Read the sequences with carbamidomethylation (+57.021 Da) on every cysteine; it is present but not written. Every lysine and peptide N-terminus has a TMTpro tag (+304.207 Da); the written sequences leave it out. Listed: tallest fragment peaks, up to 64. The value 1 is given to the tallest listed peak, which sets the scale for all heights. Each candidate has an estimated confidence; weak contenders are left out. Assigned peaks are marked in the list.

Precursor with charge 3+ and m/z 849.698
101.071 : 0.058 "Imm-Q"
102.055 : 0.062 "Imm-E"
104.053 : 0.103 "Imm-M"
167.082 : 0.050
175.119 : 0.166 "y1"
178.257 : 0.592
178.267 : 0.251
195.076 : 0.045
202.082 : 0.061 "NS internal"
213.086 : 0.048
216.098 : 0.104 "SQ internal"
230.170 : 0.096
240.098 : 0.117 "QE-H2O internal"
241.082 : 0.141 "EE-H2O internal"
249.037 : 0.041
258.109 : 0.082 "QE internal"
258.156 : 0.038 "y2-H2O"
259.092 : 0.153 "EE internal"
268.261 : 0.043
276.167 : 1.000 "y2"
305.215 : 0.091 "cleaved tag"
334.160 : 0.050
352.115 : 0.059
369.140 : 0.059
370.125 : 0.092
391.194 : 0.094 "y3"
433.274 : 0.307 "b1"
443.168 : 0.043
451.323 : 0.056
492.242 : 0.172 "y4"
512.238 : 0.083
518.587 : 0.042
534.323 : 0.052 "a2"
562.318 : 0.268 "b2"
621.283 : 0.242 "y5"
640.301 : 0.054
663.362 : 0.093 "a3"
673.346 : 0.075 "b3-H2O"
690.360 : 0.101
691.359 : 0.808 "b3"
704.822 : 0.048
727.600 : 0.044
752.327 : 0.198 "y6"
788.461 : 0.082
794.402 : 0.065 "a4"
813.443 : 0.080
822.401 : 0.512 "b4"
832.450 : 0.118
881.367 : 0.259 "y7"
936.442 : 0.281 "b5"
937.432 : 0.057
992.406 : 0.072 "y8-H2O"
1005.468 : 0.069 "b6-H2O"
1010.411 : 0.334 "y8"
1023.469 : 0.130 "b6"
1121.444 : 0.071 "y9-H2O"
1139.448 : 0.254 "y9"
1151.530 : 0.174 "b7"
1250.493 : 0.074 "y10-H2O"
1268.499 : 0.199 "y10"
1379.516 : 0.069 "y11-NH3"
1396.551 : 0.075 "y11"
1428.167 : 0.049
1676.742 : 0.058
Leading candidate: QEEMNSQQEEEEMETDTR, confident, 99%
Share of listed intensity explained: 75%
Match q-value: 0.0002
Protein: Splicing factor 3B subunit 2 (Sf3b2, Q3UJB0)
Protein positions: 267-284
Organism: Mus musculus
Order not fixed by the main ion series: none

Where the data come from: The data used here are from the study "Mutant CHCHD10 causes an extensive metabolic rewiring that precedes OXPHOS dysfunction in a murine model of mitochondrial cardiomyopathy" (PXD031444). Sample from Mus musculus. Sample conditions: material: heart. Proteins were proteolysed with trypsin. Tandem mass spectra were obtained on Orbitrap Fusion Lumos by means of HCD fragmentation.